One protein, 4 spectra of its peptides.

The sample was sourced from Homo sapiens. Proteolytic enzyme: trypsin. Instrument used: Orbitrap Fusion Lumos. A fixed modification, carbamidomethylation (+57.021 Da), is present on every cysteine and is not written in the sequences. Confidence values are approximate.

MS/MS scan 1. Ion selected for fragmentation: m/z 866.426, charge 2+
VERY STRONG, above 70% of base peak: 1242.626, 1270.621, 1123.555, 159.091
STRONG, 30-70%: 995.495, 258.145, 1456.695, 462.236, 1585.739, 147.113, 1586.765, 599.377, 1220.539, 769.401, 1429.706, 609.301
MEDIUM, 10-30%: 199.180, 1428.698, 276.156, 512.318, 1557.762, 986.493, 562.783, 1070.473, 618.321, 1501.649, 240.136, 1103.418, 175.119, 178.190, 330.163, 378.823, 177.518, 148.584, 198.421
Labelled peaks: y(1) +K at 147.113; y(2) +E at 276.156; y(3) +W at 462.236; y(4) +F at 609.301; y(9) at 1220.539; b(4) at 512.318; b(6) +PC at 769.401; b(8) +PE at 995.495; b(9) +Q at 1123.555; b(10) +F at 1270.621; b(11) +W at 1456.695; b(12) +E at 1585.739; y(2)-H2O at 258.145; a(2) at 199.180; a(10) at 1242.626; a(11) at 1428.698; W immonium at 159.091; a(11)+i at 1429.706
Best candidate: LLERPCPEQFWEK
Confidence: 0.99
Other possibilities: none

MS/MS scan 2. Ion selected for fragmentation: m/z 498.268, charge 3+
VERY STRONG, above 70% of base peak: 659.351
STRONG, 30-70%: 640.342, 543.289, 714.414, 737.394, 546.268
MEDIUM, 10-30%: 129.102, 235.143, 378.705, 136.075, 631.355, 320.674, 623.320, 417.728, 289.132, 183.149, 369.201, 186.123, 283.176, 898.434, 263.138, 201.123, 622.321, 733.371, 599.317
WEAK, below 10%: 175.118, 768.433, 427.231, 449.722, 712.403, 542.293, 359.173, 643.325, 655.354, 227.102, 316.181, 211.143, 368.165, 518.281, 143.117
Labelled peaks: y(1) +R at 175.118; y(5) at 543.289; y(6) +P at 640.342; y(6)^2 at 320.674; y(7) +P at 737.394; y(7)^2 at 369.201; y(8)^2 +P at 417.728; b(4) at 546.268; b(5) +L at 659.351; b(6)^2 +P at 378.705; b(7)^2 +P at 427.231; y(6)-NH3 at 623.320; a(5) at 631.355; int. LP-CO at 183.149; int. LP at 211.143; int. PE at 227.102; Y immonium at 136.075
Best candidate: YRPELPPPPEAAR
Confidence: 0.99
Other possibilities: none

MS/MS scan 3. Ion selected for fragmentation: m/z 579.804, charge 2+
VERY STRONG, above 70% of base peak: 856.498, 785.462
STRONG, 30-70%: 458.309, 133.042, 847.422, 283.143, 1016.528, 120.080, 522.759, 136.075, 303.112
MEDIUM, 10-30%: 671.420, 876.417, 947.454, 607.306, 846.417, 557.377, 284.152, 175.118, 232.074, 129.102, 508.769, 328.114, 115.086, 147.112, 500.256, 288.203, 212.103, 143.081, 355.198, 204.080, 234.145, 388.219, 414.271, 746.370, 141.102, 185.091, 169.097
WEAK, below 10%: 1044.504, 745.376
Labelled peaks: y(1) +R at 175.118; y(2) +L at 288.203; y(4) +GL at 458.309; y(5) +V at 557.377; y(6) +N at 671.420; y(7) +N at 785.462; y(8) +A at 856.498; y(9) +C at 1016.528; y(9)^2 at 508.769; b(2) +AA at 143.081; b(3) +C at 303.112; y(9)-NH3^2 at 500.256; a(2) at 115.086; int. AC-CO at 204.080; int. AC at 232.074; C(cam) immonium at 133.042
Best candidate: AACANNVGLLR
Confidence: 0.99
Other possibilities: none
Further peaks fit a co-eluting peptide: IPASWTNPSGK [z=2] - y(1) at 147.112; y(4) at 388.219; y(8) at 876.417; y(9) at 947.454; y(10) at 1044.504

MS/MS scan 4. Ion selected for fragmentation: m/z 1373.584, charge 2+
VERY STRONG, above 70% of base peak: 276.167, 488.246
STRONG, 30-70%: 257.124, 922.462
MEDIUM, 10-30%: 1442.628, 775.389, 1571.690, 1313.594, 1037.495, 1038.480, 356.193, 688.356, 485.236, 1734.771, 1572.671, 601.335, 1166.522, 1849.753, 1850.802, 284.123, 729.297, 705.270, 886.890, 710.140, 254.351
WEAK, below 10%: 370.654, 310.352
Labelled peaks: y(2) +TR at 276.167; y(4) +PD at 488.246; y(5) +L at 601.335; y(6) +S at 688.356; y(7) +S at 775.389; y(8) +F at 922.462; y(9) +D at 1037.495; y(10) +E at 1166.522; y(11) +F at 1313.594; y(12) +E at 1442.628; y(13) +E at 1571.690; y(14) +Y at 1734.771; y(15) +D at 1849.753; b(3) +GAQ at 257.124; b(4) +V at 356.193; b(5) +E at 485.236; b(7) +ED at 729.297; int. DPA at 284.123; int. PADYEE at 705.270
Best candidate: GAQVEEDPADYEEFEDFSSLPDTR
Confidence: 0.99
Other possibilities: none

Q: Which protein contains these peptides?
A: Ankyrin repeat domain-containing protein 33B (ANKRD33B, A6NCL7).

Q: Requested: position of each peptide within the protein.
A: GAQVEEDPADYEEFEDFSSLPDTR (27-50), AACANNVGLLR (92-102), LLERPCPEQFWEK (246-258), YRPELPPPPEAAR (259-271).

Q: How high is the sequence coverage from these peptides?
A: Coverage = 61/494 residues = 12%.